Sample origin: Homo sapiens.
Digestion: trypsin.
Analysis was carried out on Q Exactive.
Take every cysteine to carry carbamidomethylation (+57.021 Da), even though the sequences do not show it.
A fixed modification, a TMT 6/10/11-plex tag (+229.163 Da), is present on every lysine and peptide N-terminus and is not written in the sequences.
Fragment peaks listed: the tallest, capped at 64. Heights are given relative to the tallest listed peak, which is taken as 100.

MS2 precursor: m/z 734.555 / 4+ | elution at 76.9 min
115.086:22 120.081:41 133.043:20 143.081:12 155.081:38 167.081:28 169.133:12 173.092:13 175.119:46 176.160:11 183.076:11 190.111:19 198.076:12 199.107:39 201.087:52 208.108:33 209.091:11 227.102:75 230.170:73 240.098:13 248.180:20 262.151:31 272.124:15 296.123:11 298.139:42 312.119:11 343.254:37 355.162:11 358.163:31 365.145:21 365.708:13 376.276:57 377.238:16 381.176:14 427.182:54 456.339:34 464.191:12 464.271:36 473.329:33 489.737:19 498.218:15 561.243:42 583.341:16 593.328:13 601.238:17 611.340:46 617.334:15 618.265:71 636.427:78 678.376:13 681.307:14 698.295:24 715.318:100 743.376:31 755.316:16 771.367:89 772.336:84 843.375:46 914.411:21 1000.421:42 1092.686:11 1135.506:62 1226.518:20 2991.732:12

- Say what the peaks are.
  {"175.119": "y1", "464.191": "y3", "561.243": "y4", "618.265": "y5", "715.318": "y6", "358.163": "y6(2+)", "772.336": "y7", "843.375": "y8", "914.411": "y9", "377.238": "b1", "464.271": "b2", "611.340": "b3", "771.367": "b4", "272.124": "y4-18(2+)", "601.238": "y5-17", "698.295": "y6-17", "755.316": "y7-17", "593.328": "b3-18", "1000.421": "b6-98", "1226.518": "b8-98", "583.341": "a3", "743.376": "a4", "115.086": "internal-AA-28", "143.081": "internal-AA", "155.081": "internal-GP", "173.092": "internal-EA-28", "183.076": "internal-EA-18", "199.107": "internal-PE-28", "201.087": "internal-EA", "209.091": "internal-PE-18", "227.102": "internal-PE", "298.139": "internal-PEA", "427.182": "internal-EPEA", "498.218": "internal-PEAEA", "120.081": "Imm-F", "133.043": "Imm-C(cam)", "230.170": "intact tag"}

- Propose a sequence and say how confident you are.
  FSFCCS[Phospho]PEPEAEAEAAAGPGPCER
Chance of being right: 0.99